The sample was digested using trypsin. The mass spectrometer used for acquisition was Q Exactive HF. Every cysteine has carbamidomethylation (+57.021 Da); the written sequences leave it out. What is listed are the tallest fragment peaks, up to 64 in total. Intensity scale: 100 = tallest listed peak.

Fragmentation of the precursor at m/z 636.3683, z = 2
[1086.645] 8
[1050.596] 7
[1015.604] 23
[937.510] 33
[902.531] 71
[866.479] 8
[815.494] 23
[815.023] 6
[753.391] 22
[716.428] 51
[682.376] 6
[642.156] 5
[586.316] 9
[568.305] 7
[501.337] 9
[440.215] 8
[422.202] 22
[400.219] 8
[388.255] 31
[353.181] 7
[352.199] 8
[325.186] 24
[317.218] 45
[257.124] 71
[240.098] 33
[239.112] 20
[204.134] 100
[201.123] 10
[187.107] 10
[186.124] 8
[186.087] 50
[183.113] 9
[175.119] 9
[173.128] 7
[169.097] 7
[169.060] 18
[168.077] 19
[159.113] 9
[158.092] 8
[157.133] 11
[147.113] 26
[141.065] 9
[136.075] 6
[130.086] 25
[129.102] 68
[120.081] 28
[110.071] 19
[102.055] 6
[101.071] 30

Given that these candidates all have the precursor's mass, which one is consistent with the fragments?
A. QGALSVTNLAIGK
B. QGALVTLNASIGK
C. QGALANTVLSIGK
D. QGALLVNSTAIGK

The answer is A, QGALSVTNLAIGK.

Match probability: 99%
Ion assignments:
101.071  a1
129.102  y1-H2O
130.086  y1-NH3
147.113  y1
158.092  a2
168.077  b2-H2O
169.060  b2-NH3
173.128  internal LS-CO
183.113  internal LS-H2O
186.087  b2
186.124  y2-H2O
187.107  y2-NH3
201.123  internal LS
204.134  y2
239.112  b3-H2O
240.098  b3-NH3
257.124  b3
317.218  y3
352.199  b4-H2O
353.181  b4-NH3
388.255  y4
400.219  internal TNLA
440.215  b5-NH3
501.337  y5
716.428  y7
753.391  b8-H2O
815.494  y8
866.479  b9-H2O
902.531  y9
937.510  b10-H2O
1015.604  y10
1050.596  b11-H2O
1086.645  y11